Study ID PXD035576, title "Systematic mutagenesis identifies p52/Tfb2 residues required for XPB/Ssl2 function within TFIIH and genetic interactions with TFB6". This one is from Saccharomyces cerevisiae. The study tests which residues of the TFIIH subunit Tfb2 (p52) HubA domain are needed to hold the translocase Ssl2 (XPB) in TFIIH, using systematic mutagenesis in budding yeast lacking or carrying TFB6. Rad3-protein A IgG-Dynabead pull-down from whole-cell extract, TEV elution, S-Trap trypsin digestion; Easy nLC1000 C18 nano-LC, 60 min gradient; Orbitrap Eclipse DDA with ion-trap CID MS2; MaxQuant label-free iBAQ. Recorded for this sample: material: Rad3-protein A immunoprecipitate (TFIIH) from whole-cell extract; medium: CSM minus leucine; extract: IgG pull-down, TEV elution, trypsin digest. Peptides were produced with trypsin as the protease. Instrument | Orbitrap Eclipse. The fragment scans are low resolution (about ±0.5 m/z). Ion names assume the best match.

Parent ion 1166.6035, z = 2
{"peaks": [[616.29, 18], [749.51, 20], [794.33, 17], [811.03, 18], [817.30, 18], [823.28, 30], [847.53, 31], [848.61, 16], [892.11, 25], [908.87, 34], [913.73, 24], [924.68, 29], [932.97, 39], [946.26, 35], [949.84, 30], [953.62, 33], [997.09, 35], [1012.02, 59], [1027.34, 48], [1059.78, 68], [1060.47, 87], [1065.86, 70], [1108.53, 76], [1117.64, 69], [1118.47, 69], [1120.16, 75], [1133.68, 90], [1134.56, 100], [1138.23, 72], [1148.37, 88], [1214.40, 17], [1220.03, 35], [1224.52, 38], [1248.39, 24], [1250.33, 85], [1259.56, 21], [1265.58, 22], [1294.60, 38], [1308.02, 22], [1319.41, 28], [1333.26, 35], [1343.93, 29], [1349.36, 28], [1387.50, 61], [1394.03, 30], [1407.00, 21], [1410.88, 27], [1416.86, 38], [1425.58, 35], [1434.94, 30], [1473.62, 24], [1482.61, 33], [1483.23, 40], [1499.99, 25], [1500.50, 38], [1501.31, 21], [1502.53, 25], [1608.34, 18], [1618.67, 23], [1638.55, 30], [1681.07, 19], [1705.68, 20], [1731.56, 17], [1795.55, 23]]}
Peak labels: 847.53: y7, 946.26: y8 +V, 1059.78: y9 +L, 1259.56: y11 +LS, 1387.50: y12 +Q, 817.30: b7, 749.51: y13-H2O++, 848.61: y7 iso1
Call: VSNQQM[Oxidation]LQQLSLVMDNLINK
Confidence: probable
Other contenders: -
Mods: oxidation on M6; Chemical formula: C98H170N28O33S2; Calculated monoisotopic mass: 2331.1927 Da; Precursor mass error: -0.1 ppm; Intensity explained: 11%; Cleavages seen: 6 of 19; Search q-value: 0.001; Observed mass: 2331.192 Da